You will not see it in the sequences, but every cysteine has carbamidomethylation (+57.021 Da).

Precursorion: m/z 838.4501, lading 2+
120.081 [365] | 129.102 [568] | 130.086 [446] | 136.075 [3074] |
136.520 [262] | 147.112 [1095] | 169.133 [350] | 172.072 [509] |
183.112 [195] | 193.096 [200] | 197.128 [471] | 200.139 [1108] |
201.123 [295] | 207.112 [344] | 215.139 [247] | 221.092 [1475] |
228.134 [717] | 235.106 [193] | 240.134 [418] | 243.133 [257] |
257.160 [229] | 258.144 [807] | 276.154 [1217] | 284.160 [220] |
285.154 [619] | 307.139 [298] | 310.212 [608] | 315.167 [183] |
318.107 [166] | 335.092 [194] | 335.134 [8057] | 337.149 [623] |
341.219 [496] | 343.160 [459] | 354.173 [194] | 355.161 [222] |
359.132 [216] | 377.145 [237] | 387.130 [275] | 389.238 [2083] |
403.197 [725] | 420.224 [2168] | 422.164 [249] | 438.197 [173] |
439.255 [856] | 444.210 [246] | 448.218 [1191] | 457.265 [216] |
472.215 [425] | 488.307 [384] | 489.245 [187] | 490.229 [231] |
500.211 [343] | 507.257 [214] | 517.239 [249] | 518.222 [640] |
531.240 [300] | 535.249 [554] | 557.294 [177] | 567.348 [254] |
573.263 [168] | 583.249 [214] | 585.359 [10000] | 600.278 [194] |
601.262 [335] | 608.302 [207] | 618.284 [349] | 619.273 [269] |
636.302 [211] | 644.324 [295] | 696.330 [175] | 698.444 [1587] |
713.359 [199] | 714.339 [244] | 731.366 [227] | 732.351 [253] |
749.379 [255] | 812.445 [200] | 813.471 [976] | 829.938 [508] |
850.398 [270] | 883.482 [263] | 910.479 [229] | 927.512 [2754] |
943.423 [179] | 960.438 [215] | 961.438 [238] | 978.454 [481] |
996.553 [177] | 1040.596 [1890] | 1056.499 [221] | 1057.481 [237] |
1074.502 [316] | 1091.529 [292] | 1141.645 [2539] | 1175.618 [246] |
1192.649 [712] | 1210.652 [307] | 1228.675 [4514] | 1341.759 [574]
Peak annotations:
m/z 147.11: y1 +K
m/z 276.15: y2 +E
m/z 389.24: y3 +L
m/z 488.31: y4 +V
m/z 585.36: y5 +P
m/z 698.44: y6 +I
m/z 813.47: y7 +D
m/z 927.51: y8 +N
m/z 1040.60: y9 +L
m/z 1141.65: y10 +T
m/z 1228.68: y11 +S
m/z 1341.76: y12 +L
m/z 221.09: b2 +YG
m/z 335.13: b3 +N
m/z 448.22: b4 +L
m/z 535.25: b5 +S
m/z 636.30: b6 +T
m/z 749.38: b7 +L
m/z 978.45: b9 +ND
m/z 1091.53: b10 +I
m/z 129.10: y1-H2O
m/z 130.09: y1-NH3
m/z 258.14: y2-H2O
m/z 567.35: y5-H2O
m/z 910.48: y8-NH3
m/z 318.11: b3-NH3
m/z 517.24: b5-H2O
m/z 518.22: b5-NH3
m/z 618.28: b6-H2O
m/z 619.27: b6-NH3
m/z 731.37: b7-H2O
m/z 732.35: b7-NH3
m/z 960.44: b9-H2O
m/z 1074.50: b10-NH3
m/z 193.10: a2
m/z 307.14: a3
m/z 420.22: a4
m/z 507.26: a5
m/z 608.30: a6
m/z 829.94: precursor-NH3^2
m/z 169.13: PV-CO internal
m/z 172.07: GN internal
m/z 183.11: LS-H2O internal
m/z 197.13: PV internal
m/z 200.14: NL-CO internal
m/z 201.12: LS internal
m/z 215.14: TL internal
m/z 228.13: NL internal
m/z 243.13: LE internal
m/z 285.15: GNL internal
m/z 310.21: IPV internal
m/z 315.17: NLS internal
m/z 343.16: LND internal
m/z 439.26: PVLE internal
m/z 444.21: TLND internal
m/z 136.08: Imm-Y
m/z 961.44: b9-H2O+i
Assignment: YGNLSTLNDIPVLEK
How sure: almost certain, 99%
Formula: C75H122N18O25; Monoisotopic mass: 1674.8829 Da; Precursor error: +1.7 ppm; Share of listed intensity explained: 83%; Bond coverage: 13 of 14; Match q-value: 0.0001; Source protein: 50S ribosomal protein L31 (AXG93_167s1390, A0A176WNA1); Observed mass: 1674.886 Da; Order taken from the database: Y1-G2

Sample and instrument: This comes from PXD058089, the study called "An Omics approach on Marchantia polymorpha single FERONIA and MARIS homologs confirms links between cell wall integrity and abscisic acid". Sample organism: Marchantia polymorpha. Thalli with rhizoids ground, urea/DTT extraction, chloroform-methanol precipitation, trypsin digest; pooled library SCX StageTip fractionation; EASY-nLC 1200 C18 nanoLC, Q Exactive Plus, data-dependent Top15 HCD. Sample details: run type: fraction series; material: thallus with rhizoids; pooled conditions: Tak-1, Tak-2, Mpfer-1, Mpmri-1; extract: strong cation exchange fractionation; fraction: SCX fraction 6. Protein digestion was performed with trypsin. Spectra from Q Exactive Plus, fragmentation method HCD.